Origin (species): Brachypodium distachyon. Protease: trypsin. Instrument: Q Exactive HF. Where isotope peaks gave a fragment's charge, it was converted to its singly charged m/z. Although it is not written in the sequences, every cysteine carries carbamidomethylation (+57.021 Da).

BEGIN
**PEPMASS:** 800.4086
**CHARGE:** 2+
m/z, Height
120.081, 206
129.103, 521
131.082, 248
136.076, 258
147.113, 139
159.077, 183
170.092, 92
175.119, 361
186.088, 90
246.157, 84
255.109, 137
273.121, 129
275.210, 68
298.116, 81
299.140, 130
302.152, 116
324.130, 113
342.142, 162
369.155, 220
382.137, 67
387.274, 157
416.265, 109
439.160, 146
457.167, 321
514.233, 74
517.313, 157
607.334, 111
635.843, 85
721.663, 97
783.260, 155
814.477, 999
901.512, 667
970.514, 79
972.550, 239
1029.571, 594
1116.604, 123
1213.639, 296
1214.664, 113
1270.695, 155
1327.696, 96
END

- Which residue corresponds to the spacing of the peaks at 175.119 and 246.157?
  The spacing comes out at 71.038. That corresponds to alanine (A), residue mass 71.037.

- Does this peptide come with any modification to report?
  None.

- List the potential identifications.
  GGASGGPSGASPSLTGLAR
Confidence: 0.99

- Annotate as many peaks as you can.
  y1 at 175.119, y2 at 246.157, y4 at 416.265, y5 at 517.313, y8 at 814.477, y9 at 901.512, y10 at 972.550, y11 at 1029.571, y12 at 1116.604, y13 at 1213.639, y13(2+) at 607.334, y14 at 1270.695, y14(2+) at 635.843, y15 at 1327.696, b3 at 186.088, b4 at 273.121, b4-H2O at 255.109, b6-H2O at 369.155, int. AS-CO at 131.082, int. AS at 159.077

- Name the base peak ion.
  The ion y8 gives the peak at m/z 814.477; it corresponds to the last 8 residues (PSLTGLAR), charge 1+.

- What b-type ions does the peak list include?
  b3 and b4.

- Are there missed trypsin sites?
  No.

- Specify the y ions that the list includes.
  y1, y2, y4, y5, y8, y9, y10, y11, y12, y13, y14 and y15.